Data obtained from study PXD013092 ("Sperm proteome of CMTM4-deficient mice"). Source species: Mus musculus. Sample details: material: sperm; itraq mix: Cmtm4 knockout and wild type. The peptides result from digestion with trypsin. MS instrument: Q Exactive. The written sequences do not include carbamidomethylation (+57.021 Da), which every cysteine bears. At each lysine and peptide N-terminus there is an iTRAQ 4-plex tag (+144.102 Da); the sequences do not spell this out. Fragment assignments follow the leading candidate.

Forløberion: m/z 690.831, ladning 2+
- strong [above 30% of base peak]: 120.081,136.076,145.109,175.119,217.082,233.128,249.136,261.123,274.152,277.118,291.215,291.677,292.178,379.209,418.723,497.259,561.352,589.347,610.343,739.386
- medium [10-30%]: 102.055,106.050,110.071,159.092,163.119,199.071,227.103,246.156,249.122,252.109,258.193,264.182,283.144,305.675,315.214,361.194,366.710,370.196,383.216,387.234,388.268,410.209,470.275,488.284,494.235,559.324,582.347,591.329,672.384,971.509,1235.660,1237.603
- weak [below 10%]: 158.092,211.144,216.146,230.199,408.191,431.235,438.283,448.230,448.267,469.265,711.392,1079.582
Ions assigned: 106.050 = y1 | 246.156 = b1 | 383.216 = b2 | 497.259 = b3 | 610.343 = b4 | 739.386 = b5 | 370.196 = b5++ | 418.723 = b6++ | 217.082 = y2-H2O | 361.194 = b5-H2O++ | 410.209 = b6-NH3++ | 469.265 = a3 | 582.347 = a4 | 711.392 = a5 | 408.191 = int. PYF | 494.235 = int. HNLE | 102.055 = E immonium | 110.071 = H immonium | 120.081 = F immonium | 136.076 = Y immonium | 145.109 = tag ion
Peptide candidates:
#1 THNLEPYFES (secure)
Modifications: only the fixed ones
Formula: C60[13C]3H89N14[15N]O20
Bond coverage: 7 of 9
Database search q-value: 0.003
Taxon: Homo sapiens
Peptide ends: one end was not made by the enzyme
Residues whose order the peaks leave open: Y7-E9